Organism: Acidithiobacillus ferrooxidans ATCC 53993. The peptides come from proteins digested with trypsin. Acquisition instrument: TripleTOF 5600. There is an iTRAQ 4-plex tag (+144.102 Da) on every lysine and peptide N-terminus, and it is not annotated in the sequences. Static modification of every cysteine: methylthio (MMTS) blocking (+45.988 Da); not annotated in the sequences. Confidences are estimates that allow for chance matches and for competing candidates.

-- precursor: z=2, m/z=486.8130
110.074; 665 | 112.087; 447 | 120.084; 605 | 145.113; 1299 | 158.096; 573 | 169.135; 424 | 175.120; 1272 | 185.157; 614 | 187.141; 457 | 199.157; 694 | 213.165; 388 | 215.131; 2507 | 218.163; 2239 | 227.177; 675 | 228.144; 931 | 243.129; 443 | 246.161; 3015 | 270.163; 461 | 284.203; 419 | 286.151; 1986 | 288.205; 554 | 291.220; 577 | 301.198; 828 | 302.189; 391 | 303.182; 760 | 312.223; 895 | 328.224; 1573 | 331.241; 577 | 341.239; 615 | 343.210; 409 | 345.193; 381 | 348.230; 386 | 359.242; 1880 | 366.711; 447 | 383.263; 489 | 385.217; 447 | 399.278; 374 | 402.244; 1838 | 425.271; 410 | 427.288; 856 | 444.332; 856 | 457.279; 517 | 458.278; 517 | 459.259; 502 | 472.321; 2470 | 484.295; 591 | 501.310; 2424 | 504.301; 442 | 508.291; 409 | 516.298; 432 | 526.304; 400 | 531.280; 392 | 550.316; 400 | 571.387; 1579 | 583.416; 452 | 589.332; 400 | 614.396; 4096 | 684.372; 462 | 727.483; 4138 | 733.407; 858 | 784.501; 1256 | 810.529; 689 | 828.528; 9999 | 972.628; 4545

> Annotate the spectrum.
175.120 y1 +R, 303.182 y3 +AG, 402.244 y4 +V, 501.310 y5 +V, 614.396 y6 +L, 727.483 y7 +I, 246.161 b1 +T, 359.242 b2 +I, 472.321 b3 +L, 571.387 b4 +V, 158.096 y1-NH3, 286.151 y3-NH3, 385.217 y4-NH3, 484.295 y5-NH3, 218.163 a1, 331.241 a2, 444.332 a3, 972.628 precursor, 227.177 internal IL, 383.263 internal LVVA, 112.087 R-NH3 immonium

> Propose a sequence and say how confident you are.
TILVVAGR
Chance of being right: 99%

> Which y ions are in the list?
y1, y3, y4, y5, y6 and y7.

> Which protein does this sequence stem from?
Pyridine nucleotide-disulfide oxidoreductase (DN052_12750, A0A2W1KCZ1), residues 952 to 959; it is shared, with other genes numbering 1.

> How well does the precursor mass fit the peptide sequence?
Calculation gives m/z 486.8198, hence an error of -13.9 ppm.

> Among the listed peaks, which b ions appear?
b1, b2, b3 and b4.